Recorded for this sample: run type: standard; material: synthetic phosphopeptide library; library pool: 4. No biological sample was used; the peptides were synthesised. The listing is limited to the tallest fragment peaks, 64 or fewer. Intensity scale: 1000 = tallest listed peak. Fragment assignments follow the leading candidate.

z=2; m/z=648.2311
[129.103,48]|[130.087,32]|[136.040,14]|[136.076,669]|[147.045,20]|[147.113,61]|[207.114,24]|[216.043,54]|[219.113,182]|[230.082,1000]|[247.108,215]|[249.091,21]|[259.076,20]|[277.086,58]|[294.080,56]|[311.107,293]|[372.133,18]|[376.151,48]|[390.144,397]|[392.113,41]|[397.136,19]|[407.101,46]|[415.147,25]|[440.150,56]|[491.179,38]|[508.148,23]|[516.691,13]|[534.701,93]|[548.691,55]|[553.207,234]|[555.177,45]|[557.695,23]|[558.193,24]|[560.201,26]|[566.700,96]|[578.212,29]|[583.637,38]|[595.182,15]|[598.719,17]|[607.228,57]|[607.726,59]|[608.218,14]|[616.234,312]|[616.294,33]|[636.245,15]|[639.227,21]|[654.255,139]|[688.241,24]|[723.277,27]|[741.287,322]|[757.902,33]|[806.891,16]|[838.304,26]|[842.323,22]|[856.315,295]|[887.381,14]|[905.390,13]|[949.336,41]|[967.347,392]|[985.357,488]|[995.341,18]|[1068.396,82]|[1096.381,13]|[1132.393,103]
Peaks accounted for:
y1 147.113
y2 390.144
y3 553.207
y4 654.255
y5 741.287
y6 856.315
y7 985.357
y8 1132.393
y8^2+ 566.700
b2 311.107
b3 440.150
b4 555.177
y1-H2O 129.103
y1-NH3 130.087
y2-H2O 372.133
y4-H2O 636.245
y5-H2O 723.277
y6-H2O 838.304
y7-H2O 967.347
y8-CH4SO 1068.396
y8-CH4SO^2+ 534.701
y8-H2O^2+ 557.695
b2-CH4SO 247.108
b3-CH4SO 376.151
b4-CH4SO 491.179
b5-CH4SO 578.212
b7-CH4SO 842.323
precursor-CH4SO^2+ 616.234
precursor-H2O^2+ 639.227
internal M[+15.9949]E-CO 249.091
internal M[+15.9949]E-H2O 259.076
internal M[+15.9949]E 277.086
internal M[+15.9949]ED 392.113
internal YY[+79.9663] 407.101
internal TYY[+79.9663] 508.148
internal STYY[+79.9663] 595.182
imm. Y 136.076
imm. Y(ph) 216.043
y8-H2O^2+ M+1 558.193
Putative peptide: YM[+15.9949]EDSTYY[+79.9663]K [0.90] / YM[+15.9949]EDSTY[+79.9663]YK [0.10]
Localization is not certain.
Mods: oxidation on M2 and phosphorylation on Y8
Theoretical neutral mass: 1294.4465 Da
Backbone bonds with an ion: 8 of 8
Precursor neutral mass: 1294.448 Da
Residues whose order the peaks leave open: none